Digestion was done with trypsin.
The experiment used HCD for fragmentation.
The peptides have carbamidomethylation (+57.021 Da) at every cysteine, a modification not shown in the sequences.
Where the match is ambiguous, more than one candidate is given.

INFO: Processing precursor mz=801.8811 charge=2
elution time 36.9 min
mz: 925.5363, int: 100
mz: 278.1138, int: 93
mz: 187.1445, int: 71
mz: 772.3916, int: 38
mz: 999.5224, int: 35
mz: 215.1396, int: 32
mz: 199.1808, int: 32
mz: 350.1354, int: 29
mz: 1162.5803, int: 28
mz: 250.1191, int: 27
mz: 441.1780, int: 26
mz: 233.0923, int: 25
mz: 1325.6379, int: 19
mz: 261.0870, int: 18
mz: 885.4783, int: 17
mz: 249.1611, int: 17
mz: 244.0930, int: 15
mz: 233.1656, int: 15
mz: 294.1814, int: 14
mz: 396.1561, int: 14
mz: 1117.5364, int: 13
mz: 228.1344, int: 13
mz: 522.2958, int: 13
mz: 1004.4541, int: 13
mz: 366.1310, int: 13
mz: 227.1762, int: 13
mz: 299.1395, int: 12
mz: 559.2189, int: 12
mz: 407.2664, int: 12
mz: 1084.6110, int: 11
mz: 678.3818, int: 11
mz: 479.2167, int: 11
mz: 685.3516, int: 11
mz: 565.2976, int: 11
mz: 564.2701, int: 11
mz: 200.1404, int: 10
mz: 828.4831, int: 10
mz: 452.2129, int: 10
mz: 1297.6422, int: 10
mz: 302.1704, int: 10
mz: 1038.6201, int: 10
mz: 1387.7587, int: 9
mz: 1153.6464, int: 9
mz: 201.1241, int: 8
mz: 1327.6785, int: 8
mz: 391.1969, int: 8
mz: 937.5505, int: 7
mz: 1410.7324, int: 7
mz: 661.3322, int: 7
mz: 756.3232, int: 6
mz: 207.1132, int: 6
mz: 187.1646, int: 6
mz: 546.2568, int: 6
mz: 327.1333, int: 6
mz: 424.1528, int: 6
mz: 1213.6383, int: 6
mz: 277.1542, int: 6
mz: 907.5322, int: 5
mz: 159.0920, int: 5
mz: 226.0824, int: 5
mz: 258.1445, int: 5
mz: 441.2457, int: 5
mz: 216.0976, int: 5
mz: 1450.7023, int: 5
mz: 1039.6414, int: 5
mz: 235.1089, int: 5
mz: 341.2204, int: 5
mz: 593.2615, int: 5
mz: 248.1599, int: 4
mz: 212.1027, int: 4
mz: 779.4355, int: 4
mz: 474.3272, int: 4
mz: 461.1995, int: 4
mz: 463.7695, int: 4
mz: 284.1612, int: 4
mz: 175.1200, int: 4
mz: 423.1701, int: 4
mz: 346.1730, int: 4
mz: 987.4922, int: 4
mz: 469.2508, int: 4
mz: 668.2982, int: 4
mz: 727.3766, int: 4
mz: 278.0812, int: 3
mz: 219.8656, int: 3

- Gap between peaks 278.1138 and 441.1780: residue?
  Between the peaks lies a gap of 163.0642, matching tyrosine (Y), for which the residue mass is 163.0633.

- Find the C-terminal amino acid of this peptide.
  K (lysine).

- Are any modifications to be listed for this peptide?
  No, none to report.

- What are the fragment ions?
  y2 +FK = 294.18, y3 +L = 407.27, y4 +D = 522.30, y5 +Y = 685.35, y6 +S = 772.39, y7 +I = 885.48, y8 +N = 999.52, y9 +Y = 1162.58, y10 +Y = 1325.64, b2 +YN = 278.11, b3 +Y = 441.18, y2-NH3 = 277.15, b2-NH3 = 261.09, b3-H2O = 423.17, b3-NH3 = 424.15, a2 = 250.12, internal SYD = 366.13, internal YNI = 391.20, internal ISYD = 479.22

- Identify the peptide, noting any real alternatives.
  YNYYNISYDLFK
Est. probability: 99%
Apparently also in the isolation window: TISFDIPPQEILTK, charge 2, m/z 801.45; its peaks: b2 = 215.14, y2 = 248.16, b3 = 302.17, y4 = 474.33, b5 = 564.27, y7 = 828.48, y8 = 925.54, y9 = 1038.62, y10 = 1153.65, y12 = 1387.76